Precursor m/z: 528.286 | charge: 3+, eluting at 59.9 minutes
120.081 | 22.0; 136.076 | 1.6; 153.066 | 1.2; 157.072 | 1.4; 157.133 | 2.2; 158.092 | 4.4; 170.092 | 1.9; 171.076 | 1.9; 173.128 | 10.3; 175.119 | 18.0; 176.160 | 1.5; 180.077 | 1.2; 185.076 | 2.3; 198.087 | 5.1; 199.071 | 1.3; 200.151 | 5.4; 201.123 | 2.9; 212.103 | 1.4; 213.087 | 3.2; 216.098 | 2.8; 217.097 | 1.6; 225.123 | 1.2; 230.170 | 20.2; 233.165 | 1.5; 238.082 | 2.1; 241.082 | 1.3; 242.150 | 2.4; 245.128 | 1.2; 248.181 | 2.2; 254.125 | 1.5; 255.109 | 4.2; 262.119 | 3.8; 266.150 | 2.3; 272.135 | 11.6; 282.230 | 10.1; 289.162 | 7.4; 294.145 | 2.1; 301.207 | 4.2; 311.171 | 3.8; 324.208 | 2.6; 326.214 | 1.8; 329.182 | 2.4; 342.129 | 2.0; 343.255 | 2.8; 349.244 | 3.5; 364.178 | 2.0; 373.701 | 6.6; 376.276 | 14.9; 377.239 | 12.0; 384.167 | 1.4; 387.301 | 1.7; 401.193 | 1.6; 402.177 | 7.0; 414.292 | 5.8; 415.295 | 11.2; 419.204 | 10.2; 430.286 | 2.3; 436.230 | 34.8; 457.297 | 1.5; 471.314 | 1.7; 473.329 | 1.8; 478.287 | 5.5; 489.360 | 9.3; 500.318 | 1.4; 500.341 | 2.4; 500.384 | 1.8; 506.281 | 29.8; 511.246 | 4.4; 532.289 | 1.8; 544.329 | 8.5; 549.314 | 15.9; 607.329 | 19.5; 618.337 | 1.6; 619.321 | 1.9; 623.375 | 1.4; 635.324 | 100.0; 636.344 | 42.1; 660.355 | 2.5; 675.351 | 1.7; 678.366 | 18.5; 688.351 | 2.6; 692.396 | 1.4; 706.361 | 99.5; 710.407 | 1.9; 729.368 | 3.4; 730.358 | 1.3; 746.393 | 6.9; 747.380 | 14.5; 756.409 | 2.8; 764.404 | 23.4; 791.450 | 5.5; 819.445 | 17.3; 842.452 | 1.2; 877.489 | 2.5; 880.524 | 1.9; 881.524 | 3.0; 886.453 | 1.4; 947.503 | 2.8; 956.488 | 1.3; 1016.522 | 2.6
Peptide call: (+229.16)-FEEALQSIFNR
Conf.: 0.99
Mods: a TMT 6/10/11-plex tag on the N-terminus | Molecular formula: C69[13C]4H112N17[15N]O21 | Calculated mass: 1581.8354 Da | Source protein: Unconventional myosin-Id (Myo1d, Q63357) | Location: 772-782 | Taxon: Rattus norvegicus | Precursor neutral mass: 1581.836 Da
Peaks accounted for: 175.119 y1, 289.162 y2, 436.230 y3, 549.314 y4, 636.344 y5, 764.404 y6, 877.489 y7, 377.239 b1, 506.281 b2, 635.324 b3, 706.361 b4, 819.445 b5, 947.503 b6, 158.092 y1-NH3, 272.135 y2-NH3, 419.204 y3-NH3, 532.289 y4-NH3, 618.337 y5-H2O, 619.321 y5-NH3, 746.393 y6-H2O, 747.380 y6-NH3, 373.701 y6-H2O(2+), 688.351 b4-H2O, 1016.522 b7-H2O, 349.244 a1, 478.287 a2, 607.329 a3, 678.366 a4, 791.450 a5, 173.128 internal SI-CO, 198.087 internal QS-H2O, 201.123 internal SI, 216.098 internal QS, 242.150 internal LQ, 262.119 internal FN, 311.171 internal LQS-H2O, 329.182 internal LQS, 120.081 immonium F, 230.170 tag ion

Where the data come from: Organism of origin: Rattus norvegicus. Experimental condition: material: whole brain. Protein digestion was performed with trypsin. Run on Orbitrap Fusion, fragmented with HCD.